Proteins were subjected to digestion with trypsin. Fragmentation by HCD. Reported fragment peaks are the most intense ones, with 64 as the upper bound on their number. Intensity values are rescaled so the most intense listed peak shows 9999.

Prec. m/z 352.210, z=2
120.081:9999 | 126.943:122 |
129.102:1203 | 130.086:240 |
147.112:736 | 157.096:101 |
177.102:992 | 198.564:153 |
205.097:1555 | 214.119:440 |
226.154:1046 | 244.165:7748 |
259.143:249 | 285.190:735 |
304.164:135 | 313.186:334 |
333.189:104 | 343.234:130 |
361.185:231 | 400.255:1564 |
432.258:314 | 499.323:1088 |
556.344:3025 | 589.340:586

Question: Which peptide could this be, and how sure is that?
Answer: FGVGVPK
Estimated confidence: high

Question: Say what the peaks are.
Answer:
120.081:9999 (F immonium) | 126.943:122 (n/a) |
129.102:1203 (y1-H2O) | 130.086:240 (y1-NH3) |
147.112:736 (y1) | 157.096:101 (GV internal) |
177.102:992 (a2) | 198.564:153 (n/a) |
205.097:1555 (b2) | 214.119:440 (GVG internal) |
226.154:1046 (y2-H2O) | 244.165:7748 (y2) |
259.143:249 (n/a) | 285.190:735 (n/a) |
304.164:135 (b3) | 313.186:334 (GVGV internal) |
333.189:104 (a4) | 343.234:130 (y3) |
361.185:231 (b4) | 400.255:1564 (y4) |
432.258:314 (n/a) | 499.323:1088 (y5) |
556.344:3025 (y6) | 589.340:586 (n/a)

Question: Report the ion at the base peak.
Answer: At m/z 120.081: F immonium, corresponding to the immonium ion of phenylalanine.